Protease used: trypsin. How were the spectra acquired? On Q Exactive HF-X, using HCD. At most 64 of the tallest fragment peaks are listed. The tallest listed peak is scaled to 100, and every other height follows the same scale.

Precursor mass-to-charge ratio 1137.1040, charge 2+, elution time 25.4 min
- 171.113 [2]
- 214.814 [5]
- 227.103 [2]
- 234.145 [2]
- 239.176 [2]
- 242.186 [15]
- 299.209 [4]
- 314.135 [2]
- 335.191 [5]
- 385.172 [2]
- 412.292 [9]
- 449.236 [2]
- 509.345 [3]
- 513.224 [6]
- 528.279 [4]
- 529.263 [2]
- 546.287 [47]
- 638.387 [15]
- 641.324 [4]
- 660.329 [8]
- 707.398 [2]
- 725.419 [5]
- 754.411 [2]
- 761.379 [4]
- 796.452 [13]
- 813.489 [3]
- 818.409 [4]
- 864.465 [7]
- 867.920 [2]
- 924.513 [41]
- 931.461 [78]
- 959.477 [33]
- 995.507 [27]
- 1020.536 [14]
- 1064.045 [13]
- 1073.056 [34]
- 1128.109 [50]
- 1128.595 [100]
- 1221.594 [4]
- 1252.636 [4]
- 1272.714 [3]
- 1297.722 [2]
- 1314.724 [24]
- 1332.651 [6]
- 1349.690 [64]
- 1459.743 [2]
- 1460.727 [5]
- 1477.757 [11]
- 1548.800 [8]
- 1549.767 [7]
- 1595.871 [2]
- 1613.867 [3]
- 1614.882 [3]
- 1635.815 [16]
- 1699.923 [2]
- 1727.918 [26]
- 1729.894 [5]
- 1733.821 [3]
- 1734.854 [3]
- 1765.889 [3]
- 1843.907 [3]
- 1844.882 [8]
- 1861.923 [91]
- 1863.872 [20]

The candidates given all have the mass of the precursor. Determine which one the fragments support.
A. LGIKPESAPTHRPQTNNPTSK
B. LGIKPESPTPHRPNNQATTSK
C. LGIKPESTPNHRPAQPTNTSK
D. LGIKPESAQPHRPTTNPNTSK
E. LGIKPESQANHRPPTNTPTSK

D. How many b and y ions does each candidate match? 23 for A, 15 for B, 16 for C, 29 for D and 17 for E.

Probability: 99%
Labelled peaks:
ion	m/z
b(2)	171.11
internal PE	227.10
y(2)	234.15
internal IK	242.19
internal GIK	299.21
internal PES	314.14
y(3)	335.19
internal PESA	385.17
b(4)	412.29
y(4)	449.24
b(5)	509.35
y(5)-H2O	528.28
y(5)-NH3	529.26
y(5)	546.29
b(6)	638.39
y(6)	660.33
b(7)-H2O	707.40
b(7)	725.42
y(7)	761.38
b(8)	796.45
y(15) 2+	818.41
b(16) 2+	864.47
b(9)	924.51
y(17) 2+	931.46
y(9)	959.48
y(18) 2+	995.51
b(19) 2+	1020.54
b(20) 2+	1064.05
parent-H2O 2+	1128.11
parent-NH3 2+	1128.60
y(11)	1252.64
b(12)	1314.72
y(12)-NH3	1332.65
y(12)	1349.69
y(13)-H2O	1459.74
y(13)-NH3	1460.73
y(13)	1477.76
y(14)	1548.80
b(15)-H2O	1595.87
b(15)	1613.87
b(15) isotope	1614.88
y(15)	1635.82
a(16)	1699.92
b(16)	1727.92
y(17)-H2O	1843.91
y(17)-NH3	1844.88
y(17)	1861.92